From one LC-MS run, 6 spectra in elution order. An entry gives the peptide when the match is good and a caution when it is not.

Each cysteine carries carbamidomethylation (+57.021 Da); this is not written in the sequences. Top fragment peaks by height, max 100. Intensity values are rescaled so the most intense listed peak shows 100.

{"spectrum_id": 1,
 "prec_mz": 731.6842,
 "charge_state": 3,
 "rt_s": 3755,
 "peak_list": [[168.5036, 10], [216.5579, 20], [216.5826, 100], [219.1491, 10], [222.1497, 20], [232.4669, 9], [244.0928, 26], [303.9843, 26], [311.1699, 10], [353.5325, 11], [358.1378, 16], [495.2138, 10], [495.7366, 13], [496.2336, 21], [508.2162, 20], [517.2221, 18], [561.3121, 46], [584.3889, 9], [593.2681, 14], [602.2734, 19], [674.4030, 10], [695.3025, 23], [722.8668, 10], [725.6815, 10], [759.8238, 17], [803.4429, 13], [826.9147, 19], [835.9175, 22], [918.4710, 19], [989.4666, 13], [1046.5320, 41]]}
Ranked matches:
  TYDRDHSGTIGADELPAAFR selected as M+1 | probable
Formula: C94H142N28O33
Theoretical neutral mass: 2191.0294 Da
Intensity explained: 44%
Residues the ladder does not order: T1-T9, P16-R20
Annotated peaks: 244.09 int(GAD); 508.22 b9-H2O++; 517.22 b9++; 561.31 y5; 593.27 b11-H2O++; 602.27 b11++; 674.40 y6; 695.30 b13++; 725.68 precursor-NH3+++; 759.82 b14++; 803.44 y7; 918.47 y8; 1046.53 y10

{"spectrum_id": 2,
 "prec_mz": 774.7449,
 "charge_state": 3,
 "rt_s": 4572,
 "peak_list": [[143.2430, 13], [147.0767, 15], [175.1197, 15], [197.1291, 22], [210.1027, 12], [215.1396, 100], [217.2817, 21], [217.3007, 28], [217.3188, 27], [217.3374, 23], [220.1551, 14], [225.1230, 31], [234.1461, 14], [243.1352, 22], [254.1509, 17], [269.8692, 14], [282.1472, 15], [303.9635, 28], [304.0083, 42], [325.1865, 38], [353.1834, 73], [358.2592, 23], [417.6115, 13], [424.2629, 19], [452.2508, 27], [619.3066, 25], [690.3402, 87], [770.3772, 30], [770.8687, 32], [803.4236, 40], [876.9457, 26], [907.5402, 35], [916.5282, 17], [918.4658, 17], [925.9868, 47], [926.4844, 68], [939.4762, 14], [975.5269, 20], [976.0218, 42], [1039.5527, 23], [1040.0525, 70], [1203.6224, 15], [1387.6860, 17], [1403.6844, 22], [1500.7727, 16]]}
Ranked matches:
  ELGAVVLVHAEN(+0.98)GDLIAQEQSK selected as M+1 | uncertain
  ELGAVVLVHAENGDLIAQEQSK selected as M+2 | outside chance
Annotated peaks under the best match: 215.14 a2; 225.12 b2-H2O; 234.15 y2; 243.14 b2; 282.15 b3-H2O; 353.18 b4-H2O; 452.25 b5-H2O; 619.31 y5; 690.34 y6; 770.87 y14++; 803.42 y7; 876.95 y16++; 916.53 y8; 926.48 y17++; 976.02 y18++; 1040.05 y20++; 1387.69 b14-H2O; 1403.68 y13; 1500.77 b15-H2O

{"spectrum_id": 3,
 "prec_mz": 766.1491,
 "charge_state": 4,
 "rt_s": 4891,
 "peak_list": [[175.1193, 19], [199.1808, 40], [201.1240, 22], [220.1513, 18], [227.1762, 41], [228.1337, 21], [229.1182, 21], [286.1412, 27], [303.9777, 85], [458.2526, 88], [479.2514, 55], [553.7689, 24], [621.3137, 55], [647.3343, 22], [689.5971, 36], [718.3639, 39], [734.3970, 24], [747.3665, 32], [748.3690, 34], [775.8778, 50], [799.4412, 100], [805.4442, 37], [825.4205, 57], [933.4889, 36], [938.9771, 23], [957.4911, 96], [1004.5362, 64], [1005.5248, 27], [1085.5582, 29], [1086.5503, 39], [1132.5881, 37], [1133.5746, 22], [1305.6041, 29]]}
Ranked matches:
  KPESELPHSNFNVAVLNVGAPAAGMNAAVR selected as M+1 | probable
Formula: C133H214N40O41S
Theoretical neutral mass: 3059.5611 Da
Intensity explained: 33%
Residues the ladder does not order: K1-E5, L6-A14, L16-N17, G19-A20, G24-V29
Annotated peaks: 175.12 y1; 228.13 int(VGA); 286.14 b5++; 479.25 y10++; 718.36 y7; 734.40 b21+++; 775.88 b14++; 825.42 b15++; 938.98 b17++; 957.49 y10; 1085.56 y12

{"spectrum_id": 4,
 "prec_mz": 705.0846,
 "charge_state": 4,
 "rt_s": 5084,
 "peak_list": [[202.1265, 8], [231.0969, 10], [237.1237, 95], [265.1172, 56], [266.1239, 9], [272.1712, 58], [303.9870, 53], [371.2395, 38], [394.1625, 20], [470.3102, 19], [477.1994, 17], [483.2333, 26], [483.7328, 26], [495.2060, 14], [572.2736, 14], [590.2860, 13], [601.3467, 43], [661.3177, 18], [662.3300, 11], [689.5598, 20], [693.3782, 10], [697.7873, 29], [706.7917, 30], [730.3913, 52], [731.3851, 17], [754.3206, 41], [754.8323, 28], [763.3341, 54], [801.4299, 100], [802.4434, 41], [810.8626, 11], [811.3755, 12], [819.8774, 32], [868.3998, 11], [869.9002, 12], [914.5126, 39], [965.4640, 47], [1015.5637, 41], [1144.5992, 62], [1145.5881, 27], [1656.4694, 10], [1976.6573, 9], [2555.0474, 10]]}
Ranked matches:
  CKDDEYSHLYTLIVNPDNTYEVK selected as M+1 | uncertain
Annotated peaks: 394.16 int(TYE); 483.23 y8++; 483.73 y8++ isotope; 697.79 b11-H2O++; 706.79 b11++; 754.32 b12-H2O++; 763.33 b12++; 810.86 b13-H2O++; 819.88 b13++; 868.40 y7; 965.46 y8

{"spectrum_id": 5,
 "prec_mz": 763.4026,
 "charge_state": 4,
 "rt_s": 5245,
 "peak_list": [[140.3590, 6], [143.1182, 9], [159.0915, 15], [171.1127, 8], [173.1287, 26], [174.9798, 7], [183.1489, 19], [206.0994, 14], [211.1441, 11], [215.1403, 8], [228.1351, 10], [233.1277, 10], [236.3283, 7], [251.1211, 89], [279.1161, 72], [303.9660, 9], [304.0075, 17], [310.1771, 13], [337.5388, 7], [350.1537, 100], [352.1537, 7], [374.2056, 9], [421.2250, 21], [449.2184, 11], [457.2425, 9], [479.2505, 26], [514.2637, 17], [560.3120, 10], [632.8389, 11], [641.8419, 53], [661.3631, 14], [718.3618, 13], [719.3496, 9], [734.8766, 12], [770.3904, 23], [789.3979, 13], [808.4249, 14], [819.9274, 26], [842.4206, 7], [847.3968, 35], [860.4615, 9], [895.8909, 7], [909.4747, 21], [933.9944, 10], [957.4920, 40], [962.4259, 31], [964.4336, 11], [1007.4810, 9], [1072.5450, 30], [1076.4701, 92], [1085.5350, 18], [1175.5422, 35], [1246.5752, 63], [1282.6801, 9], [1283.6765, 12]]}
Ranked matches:
  KIDTELPHSSFNVAVLNVGAPAAGMNAAVR selected as M+1 | uncertain
Annotated peaks: 479.25 y10++; 718.36 y7; 734.88 b13++; 770.39 b14++; 789.40 y8; 819.93 b15++; 957.49 y10; 1085.54 y12

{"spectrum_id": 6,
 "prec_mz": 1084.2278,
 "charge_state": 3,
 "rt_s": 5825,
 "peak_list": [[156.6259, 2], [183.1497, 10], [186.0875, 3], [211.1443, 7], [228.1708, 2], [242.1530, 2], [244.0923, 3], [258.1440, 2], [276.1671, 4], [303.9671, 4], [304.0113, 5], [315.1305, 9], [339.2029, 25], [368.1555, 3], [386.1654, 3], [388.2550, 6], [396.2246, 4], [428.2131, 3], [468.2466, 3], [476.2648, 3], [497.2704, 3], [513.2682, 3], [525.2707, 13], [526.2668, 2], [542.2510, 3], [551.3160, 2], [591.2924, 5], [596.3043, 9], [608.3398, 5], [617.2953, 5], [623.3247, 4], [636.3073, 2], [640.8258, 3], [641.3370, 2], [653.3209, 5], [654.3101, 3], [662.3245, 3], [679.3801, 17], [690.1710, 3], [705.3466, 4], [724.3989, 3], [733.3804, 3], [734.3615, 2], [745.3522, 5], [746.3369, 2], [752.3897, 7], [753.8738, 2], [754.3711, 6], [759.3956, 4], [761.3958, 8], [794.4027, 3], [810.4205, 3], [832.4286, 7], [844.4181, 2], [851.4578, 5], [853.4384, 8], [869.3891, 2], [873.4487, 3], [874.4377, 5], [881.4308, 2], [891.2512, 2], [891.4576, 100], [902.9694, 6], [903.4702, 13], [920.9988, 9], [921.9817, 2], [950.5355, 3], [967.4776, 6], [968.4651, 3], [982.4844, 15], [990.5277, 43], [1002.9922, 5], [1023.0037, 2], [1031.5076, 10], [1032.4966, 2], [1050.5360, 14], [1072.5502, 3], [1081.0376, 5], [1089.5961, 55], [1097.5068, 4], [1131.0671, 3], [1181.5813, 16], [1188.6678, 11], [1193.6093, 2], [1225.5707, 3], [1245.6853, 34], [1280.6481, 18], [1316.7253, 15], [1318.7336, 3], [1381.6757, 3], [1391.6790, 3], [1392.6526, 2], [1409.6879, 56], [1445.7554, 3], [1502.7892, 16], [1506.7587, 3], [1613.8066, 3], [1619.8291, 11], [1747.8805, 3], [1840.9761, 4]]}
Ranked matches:
  ALQDPHVAAFMVEPIQGEAGVVVPDAGYLQK selected as M+1 | secure
Formula: C147H229N37O44S
Theoretical neutral mass: 3248.6540 Da
Intensity explained: 83%
Residues the ladder does not order: A1-D4, L29-K31
Annotated peaks: 183.15 int(PI-CO); 186.09 int(QG); 211.14 int(PI); 244.09 int(QD); 258.14 y2-NH3; 276.17 y4++; 315.13 int(QGE); 339.20 int(PIQ); 386.17 int(QGEA); 388.26 y3; 396.22 int(PIQG); 428.21 b4; 468.25 int(EPIQ); 476.26 int(PHVAA); 497.27 a5; 525.27 b5; 551.32 y4; 591.29 b11++; 596.30 int(PIQGEA); 608.34 y5; 617.30 int(PDAGYL); 640.83 b12++; 662.32 b6; 679.38 y6; 705.35 b13++; 745.35 b14-NH3++; 753.87 b14++; 754.37 b14++ isotope; 761.40 b7; 794.40 y7; 810.42 b15++; 832.43 b8; 873.45 y8-H2O; 874.44 b16++; 891.46 y8; 902.97 b17++; 903.47 b9; 921.00 y18++; 967.48 b18++; 990.53 y9; 1002.99 b19++; 1023.00 b20-NH3++; 1031.51 b20++; 1050.54 b10; 1081.04 b21++; 1089.60 y10; 1181.58 b11; 1188.67 y11; 1245.69 y12; 1280.65 b12; 1316.73 y13; 1391.68 b13-H2O; 1392.65 b13-NH3; 1409.69 b13; 1445.76 y14; 1502.79 y15; 1506.76 b14; 1613.81 y16-NH3; 1619.83 b15; 1747.88 b16; 1840.98 y18

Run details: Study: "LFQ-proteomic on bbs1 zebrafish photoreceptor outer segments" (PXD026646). The sample material stems from Danio rerio. The enzyme used for digestion was trypsin. Precursors were fragmented using HCD; instrument: Q Exactive HF.